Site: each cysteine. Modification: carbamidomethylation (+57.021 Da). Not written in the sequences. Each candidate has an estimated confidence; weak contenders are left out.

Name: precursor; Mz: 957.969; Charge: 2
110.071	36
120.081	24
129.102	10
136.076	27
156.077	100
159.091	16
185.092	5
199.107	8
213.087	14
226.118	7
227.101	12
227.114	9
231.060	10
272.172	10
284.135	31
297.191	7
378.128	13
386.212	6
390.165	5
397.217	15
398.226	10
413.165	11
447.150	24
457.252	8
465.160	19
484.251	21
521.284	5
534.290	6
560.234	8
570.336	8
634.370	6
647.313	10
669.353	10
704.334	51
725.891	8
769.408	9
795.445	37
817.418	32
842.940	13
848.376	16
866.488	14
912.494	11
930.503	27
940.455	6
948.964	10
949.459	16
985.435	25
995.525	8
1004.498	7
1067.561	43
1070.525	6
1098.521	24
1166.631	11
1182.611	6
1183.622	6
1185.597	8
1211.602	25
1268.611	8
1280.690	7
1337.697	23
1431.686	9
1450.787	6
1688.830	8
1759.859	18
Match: DDFSLGNVHLIGYSLGAH (high)
Modifications: none; Molecular formula: C86H127N23O27; Monoisotopic mass: 1913.9272 Da; Share of listed intensity explained: 74%; Neutral mass: 1913.923 Da
Peak annotations:
  110.071 immonium H
  120.081 immonium F
  136.076 immonium Y
  156.077 y1
  227.114 y2
  231.060 b2
  284.135 y3
  378.128 b3
  397.217 y4
  447.150 b4-H2O
  465.160 b4
  484.251 y5
  534.290 y10++
  560.234 b5-H2O
  647.313 y6
  669.353 y13++
  704.334 y7
  725.891 y14++
  769.408 y15++
  817.418 y8
  842.940 y16++
  848.376 b8
  912.494 y9-H2O
  930.503 y9
  948.964 precursor-H2O++
  949.459 precursor-NH3++
  985.435 b9
  1067.561 y10
  1070.525 a10
  1098.521 b10
  1166.631 y11
  1211.602 b11
  1337.697 y13
  1431.686 b13
  1450.787 y14
  1688.830 b16
  1759.859 b17

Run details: organism=Homo sapiens. Fragmentation technique: HCD.